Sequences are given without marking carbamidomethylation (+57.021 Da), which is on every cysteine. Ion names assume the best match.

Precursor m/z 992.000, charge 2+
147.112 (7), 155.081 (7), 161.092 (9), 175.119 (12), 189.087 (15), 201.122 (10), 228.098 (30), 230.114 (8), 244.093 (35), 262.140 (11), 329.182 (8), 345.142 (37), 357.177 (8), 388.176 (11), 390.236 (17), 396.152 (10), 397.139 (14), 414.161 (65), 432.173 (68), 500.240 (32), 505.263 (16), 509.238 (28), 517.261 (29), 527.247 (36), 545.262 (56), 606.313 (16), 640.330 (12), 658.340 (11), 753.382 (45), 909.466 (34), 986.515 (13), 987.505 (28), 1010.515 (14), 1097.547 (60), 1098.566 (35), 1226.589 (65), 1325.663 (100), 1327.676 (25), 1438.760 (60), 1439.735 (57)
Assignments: 147.11 (y1) | 161.09 (a2) | 189.09 (b2) | 228.10 (b3-H2O) | 230.11 (int TGA) | 244.09 (int GAD) | 262.14 (y2) | 345.14 (int TGAD) | 357.18 (int GADI) | 390.24 (y3) | 414.16 (b5-H2O) | 432.17 (b5) | 505.26 (y4) | 517.26 (a6) | 527.25 (b6-H2O) | 545.26 (b6) | 606.31 (y5) | 640.33 (b7-H2O) | 658.34 (b7) | 753.38 (y6) | 909.47 (y8) | 1010.52 (y9) | 1097.55 (y10) | 1226.59 (y11) | 1325.66 (y12) | 1438.76 (y13)
Best candidate: STGADIIVESTGVFTDKDK, very high, 99%
Modifications: none; Calculated mass: 1981.9844 Da; Explained intensity: 75%; Backbone bonds with an ion: 14 of 18; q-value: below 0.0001; Neutral mass: 1981.985 Da; Order taken from the database: S1-T2, G3-D5, G12-V13

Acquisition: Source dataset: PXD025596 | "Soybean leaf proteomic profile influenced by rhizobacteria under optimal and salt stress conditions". The sample derives from Glycine max. Sample conditions: material: leaf; setting: growth chamber, vermiculite; time: 28 days after planting. Digested with trypsin. MS/MS acquired on Q Exactive HF.